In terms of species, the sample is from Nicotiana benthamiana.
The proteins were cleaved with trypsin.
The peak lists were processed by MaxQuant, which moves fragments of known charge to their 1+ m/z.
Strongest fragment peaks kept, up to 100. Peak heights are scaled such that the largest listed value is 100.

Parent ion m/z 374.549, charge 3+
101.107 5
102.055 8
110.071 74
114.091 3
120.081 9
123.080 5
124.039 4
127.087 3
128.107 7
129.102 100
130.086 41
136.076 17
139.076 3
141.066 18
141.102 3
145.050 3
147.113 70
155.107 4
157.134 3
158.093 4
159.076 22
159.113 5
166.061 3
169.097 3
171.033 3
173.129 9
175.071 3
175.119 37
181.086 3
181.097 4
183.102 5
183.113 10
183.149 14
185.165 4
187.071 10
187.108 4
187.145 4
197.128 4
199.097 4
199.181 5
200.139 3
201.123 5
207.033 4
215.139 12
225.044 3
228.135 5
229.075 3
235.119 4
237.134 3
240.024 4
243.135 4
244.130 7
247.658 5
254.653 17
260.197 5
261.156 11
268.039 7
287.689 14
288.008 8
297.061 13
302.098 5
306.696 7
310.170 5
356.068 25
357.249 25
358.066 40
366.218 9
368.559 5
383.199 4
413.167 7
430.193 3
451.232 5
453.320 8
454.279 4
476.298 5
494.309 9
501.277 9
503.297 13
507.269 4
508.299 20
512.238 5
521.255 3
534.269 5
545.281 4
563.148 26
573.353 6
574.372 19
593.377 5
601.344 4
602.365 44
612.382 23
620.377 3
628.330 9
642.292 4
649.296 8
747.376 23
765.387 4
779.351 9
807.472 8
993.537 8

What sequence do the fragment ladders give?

The precursor appears at m/z 374.549 with charge 3+; its neutral mass is 1120.625 Da.

The y-ion series, read from the C-terminus, with a start of 19.018 (water plus a proton):
y1 147.113: +128.095 = K
y2 260.197: +113.084 = L/I
y3 357.249: +97.052 = P
y4 494.309: +137.060 = H
y5 593.377: +99.068 = V
y7 807.472: +214.095 = tentatively D + V, order unknown
y? 993.537: +186.065 = tentatively W, or A + D, or E + G, order unknown
Final y -> MH+: 128.10 = K

From the N-terminus, the b series, with one proton (1.007) as its origin:
b? 430.193: +429.186 = an unread stretch
b? 628.330: +198.137 = maybe V + V
b? 765.387: +137.057 = H
Last b -> MH+ - H2O (whole peptide): 338.23 = an unread stretch

b 430.193 plus y 807.472 differs from the neutral mass plus two protons by 115.03 = D
b 430.193 plus y 593.377 differs from the neutral mass plus two protons by 99.07 = V

These singly charged ions give only part of the sequence: K[186.065 Da]DVVHPLK. Read L as L or I.

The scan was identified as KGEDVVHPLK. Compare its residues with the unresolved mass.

186.065: GE, 186.064 by calculation
Peptide mass: 1120.624 Da (calculated).

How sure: very high, 99%
Explained peaks:
a1: 101.107
immonium E: 102.055
immonium H: 110.071
y1-18: 129.102
y1-17: 130.086
y1: 147.113
b2-17: 169.097
y4^2: 247.658
y2: 260.197
int. GED: 302.098
y3: 357.249
b7^2: 383.199
b4-17: 413.167
b4: 430.193
int. DVVH: 451.232
y4-18: 476.298
y4: 494.309
b5-17: 512.238
y5: 593.377
b6: 628.330
b7-18: 747.376
b7: 765.387
y7: 807.472
y9: 993.537